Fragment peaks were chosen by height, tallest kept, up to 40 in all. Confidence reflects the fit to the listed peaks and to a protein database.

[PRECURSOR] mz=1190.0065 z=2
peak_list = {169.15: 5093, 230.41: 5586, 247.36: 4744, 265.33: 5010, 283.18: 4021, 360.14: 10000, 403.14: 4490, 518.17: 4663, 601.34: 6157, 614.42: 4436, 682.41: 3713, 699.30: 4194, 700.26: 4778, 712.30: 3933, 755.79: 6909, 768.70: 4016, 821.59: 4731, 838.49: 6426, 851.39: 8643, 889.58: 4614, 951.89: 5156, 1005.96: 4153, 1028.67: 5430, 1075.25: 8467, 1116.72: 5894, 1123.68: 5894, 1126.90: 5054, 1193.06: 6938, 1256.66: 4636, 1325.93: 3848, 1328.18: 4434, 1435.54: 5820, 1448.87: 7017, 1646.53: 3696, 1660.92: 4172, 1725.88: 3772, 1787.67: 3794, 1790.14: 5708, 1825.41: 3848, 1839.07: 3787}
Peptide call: YTLVDPQGNFGSM(+15.99)DGDM(+15.99)AAAMR
Probability: 0.35
Competing matches: YTLVDPQGNFGSM(+15.99)DGDMAAAM(+15.99)R 0.20; something else 0.45
Too few site-determining ions to place the modification firmly.
Observed mass: 2377.998 Da
Assigned peaks (top candidate): 838.49 y8, 1787.67 y17, 951.89 y18^2, 265.33 b2, 247.36 b2-H2O

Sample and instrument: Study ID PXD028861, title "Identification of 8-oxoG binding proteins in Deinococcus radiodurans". Sample from Deinococcus radiodurans R1 = ATCC 13939 = DSM 20539. Recorded for this sample: strain: R1 (ATCC 13939); material: whole-cell lysate; genotype: wild type; treatment: 8-oxoG-modified RNA bait; medium: TGY; time: harvested at OD600 0.8; extract: RNA affinity pull-down eluate. Cleavage enzyme: trypsin. Dissociation method: HCD. Expect fragment mass errors of up to 0.5 m/z.